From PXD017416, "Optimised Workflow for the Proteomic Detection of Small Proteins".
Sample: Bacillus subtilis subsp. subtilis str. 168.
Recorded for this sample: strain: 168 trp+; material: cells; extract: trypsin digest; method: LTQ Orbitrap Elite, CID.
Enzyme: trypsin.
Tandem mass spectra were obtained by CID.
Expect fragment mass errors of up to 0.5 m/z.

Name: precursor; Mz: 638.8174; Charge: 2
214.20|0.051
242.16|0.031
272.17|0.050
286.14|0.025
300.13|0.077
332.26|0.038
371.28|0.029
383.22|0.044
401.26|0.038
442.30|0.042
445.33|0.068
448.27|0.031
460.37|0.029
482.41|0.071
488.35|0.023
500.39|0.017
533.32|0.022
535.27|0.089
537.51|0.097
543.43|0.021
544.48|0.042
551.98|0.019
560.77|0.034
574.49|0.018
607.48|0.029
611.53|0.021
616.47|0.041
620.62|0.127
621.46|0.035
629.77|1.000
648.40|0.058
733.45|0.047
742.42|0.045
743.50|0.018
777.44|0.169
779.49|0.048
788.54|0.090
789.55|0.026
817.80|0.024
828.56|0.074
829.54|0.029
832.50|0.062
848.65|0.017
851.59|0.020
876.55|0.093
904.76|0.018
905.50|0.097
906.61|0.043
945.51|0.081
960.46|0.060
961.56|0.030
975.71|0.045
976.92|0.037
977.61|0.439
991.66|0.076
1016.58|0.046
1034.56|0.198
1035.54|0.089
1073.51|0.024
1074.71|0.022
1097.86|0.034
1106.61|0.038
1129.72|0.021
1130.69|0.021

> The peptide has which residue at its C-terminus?
Lysine, i.e. K.

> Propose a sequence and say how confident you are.
[Carbamidomethyl]-IETVEISDDAK
Reliability: 0.85

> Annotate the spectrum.
272.17: a2
300.13: b2
383.22: b3-18
401.26: b3
448.27: y4
482.41: b4-18
500.39: b4
535.27: y5
629.77: precursor-18^2
648.40: y6
742.42: b6
743.50: b6+i
777.44: y7
876.55: y8
960.46: y9-17
961.56: y9-17+i
977.61: y9
1106.61: y10

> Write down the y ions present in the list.
y4, y5, y6, y7, y8, y9 and y10.